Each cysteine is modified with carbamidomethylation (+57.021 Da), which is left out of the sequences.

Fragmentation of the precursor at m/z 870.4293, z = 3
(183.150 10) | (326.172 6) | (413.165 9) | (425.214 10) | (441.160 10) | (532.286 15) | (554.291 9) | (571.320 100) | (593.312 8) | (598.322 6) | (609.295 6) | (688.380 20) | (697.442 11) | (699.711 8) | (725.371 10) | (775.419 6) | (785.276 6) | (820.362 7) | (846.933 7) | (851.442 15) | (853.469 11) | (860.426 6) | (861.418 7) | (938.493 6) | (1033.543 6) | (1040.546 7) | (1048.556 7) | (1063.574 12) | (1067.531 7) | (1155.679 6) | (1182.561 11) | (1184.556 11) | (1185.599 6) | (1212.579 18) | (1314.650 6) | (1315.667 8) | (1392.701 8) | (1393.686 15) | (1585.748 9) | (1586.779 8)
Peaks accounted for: 775.419: y6; 938.493: y7 +Y; 1067.531: y8 +E; 1182.561: y9 +D; 1392.701: y11 +PI; 609.295: b10^2+; 1314.650: b11 +P
Potential peptides:
* HGLEVIYM[Dioxidation]IEPIDEYCVQQLK	35%
* another sequence or form	65%
Neutral mass: 2608.266 Da

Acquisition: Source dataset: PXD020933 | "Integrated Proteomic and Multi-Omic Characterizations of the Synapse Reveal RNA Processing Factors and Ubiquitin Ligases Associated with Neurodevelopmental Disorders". Organisms in this study: Homo sapiens and Mus musculus. Sample conditions: strain: hiPSC-derived induced neurons; material: induced neurons; time: 3 weeks; extract: postsynaptic density fraction. Protease: trypsin. Tandem mass spectra were obtained on Q Exactive by means of HCD fragmentation.